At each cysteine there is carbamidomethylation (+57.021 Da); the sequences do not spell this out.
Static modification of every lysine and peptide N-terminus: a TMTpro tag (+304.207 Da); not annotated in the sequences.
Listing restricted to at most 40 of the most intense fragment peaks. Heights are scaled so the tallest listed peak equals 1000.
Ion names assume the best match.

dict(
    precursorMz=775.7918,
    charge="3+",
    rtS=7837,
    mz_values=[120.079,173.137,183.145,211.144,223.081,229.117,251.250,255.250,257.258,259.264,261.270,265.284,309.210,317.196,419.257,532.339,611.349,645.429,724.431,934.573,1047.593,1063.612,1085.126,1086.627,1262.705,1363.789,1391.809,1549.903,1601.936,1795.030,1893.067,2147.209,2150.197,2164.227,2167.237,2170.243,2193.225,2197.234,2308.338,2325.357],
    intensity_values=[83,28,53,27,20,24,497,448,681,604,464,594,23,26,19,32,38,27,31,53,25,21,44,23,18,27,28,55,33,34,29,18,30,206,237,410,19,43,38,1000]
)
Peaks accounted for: {"y2+ +CK": 611.349, "y3+ +I": 724.431, "y5+ +PI": 934.573, "y6+ +E": 1063.612, "b1+ +N": 419.257, "b2+ +I": 532.339, "b3+ +L": 645.429, "b10+": 1391.809, "b12+ +PI": 1601.936, "precursor+": 2325.357, "F immonium": 120.079}
Candidate sequences: {"NILGGTVFREPIICK": 0.90}
Elemental formula: C93[13C]14H179N23[15N]4O27S | Theoretical neutral mass: 2324.3536 Da | Precursor error: +0.0 ppm | Explained intensity: 22% | Bond coverage: 7 of 14 | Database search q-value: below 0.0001 | Protein: Isocitrate dehydrogenase [NADP] (Idh2, G3IHC0) | Location: 141-155 | Protein's organism: Cricetulus griseus | Stretches of unproven order: G4-R9, P11-I12, C14-K15

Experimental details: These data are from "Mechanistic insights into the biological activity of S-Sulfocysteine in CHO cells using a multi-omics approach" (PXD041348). In terms of species, the sample is from Cricetulus griseus. Proteolysis: trypsin. Spectra were acquired on timsTOF Pro.